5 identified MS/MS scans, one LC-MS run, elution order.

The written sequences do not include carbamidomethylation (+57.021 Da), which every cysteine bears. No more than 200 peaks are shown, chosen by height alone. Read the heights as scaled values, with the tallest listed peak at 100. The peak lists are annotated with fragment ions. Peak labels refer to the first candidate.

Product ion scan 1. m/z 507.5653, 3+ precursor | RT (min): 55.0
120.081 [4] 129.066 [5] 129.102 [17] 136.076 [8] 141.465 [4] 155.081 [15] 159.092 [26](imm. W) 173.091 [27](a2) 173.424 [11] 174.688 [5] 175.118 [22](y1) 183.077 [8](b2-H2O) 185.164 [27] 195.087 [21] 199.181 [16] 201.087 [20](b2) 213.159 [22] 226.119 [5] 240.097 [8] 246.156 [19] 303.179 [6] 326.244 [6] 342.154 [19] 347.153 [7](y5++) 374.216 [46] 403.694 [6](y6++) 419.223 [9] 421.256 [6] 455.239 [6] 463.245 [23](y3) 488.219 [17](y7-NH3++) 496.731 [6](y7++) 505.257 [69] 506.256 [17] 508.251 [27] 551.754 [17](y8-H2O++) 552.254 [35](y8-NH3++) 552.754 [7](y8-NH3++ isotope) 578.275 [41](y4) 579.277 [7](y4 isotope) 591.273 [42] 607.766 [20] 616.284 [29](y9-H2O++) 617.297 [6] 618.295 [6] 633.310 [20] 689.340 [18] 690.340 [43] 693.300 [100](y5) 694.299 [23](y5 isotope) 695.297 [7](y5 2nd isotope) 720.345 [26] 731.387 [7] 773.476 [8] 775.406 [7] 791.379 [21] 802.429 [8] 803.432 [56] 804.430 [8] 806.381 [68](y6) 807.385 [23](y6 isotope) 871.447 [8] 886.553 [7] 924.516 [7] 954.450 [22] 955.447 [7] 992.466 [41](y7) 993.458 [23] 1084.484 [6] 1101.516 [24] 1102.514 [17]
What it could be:
- EAAEQWLDDCKR 0.99
Further peaks fit a co-eluting peptide: IIGHFYASQMAQR, charge 3, m/z 507.93; its peaks: y2 303.18, y3 374.22, b4 421.26, y4 505.26, y5 633.31, y6 720.35, b6 731.39, y7 791.38, b7 802.43, y8 954.45, y9 1101.52

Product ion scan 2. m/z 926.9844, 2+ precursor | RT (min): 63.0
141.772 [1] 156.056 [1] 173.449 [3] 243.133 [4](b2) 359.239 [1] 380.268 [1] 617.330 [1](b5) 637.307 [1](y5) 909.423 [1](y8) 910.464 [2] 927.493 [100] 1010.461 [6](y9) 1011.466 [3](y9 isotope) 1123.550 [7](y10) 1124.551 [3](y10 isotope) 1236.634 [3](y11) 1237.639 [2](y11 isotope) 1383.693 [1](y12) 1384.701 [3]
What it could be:
- LEVQFIITGTNHHSEK 0.90

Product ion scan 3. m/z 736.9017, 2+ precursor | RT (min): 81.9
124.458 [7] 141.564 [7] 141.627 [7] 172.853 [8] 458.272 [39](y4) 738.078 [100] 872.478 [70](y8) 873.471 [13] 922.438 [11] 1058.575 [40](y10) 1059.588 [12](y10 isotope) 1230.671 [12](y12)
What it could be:
- ELTASVTEAIPVSR 0.90

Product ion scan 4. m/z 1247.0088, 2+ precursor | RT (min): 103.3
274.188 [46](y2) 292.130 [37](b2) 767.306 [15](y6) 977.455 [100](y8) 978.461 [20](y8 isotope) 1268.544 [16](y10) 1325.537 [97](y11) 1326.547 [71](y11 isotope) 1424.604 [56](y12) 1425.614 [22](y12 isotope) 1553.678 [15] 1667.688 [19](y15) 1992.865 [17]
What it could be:
- YQCTCLDGAVGCMPLCSMDVR 0.90

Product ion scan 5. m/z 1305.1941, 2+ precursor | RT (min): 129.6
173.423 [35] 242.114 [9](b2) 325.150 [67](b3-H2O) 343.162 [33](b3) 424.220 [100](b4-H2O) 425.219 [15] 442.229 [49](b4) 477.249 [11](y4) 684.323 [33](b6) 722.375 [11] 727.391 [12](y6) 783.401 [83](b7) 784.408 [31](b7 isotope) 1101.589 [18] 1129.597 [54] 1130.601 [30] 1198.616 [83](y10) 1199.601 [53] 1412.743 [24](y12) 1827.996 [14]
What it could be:
- (+42.01)-AQTVQNVTLSLTLPITCHICLGK 0.90

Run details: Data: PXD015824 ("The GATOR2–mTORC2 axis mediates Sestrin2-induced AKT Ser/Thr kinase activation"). The sample was obtained from Homo sapiens. The sample: strain: HepG2; material: cell lysate; extract: anti-Flag pull-down; time: 24 h after adenovirus. The peptides come from proteins digested with trypsin. The fragmentation method was HCD, and the measurements were made on Orbitrap Fusion.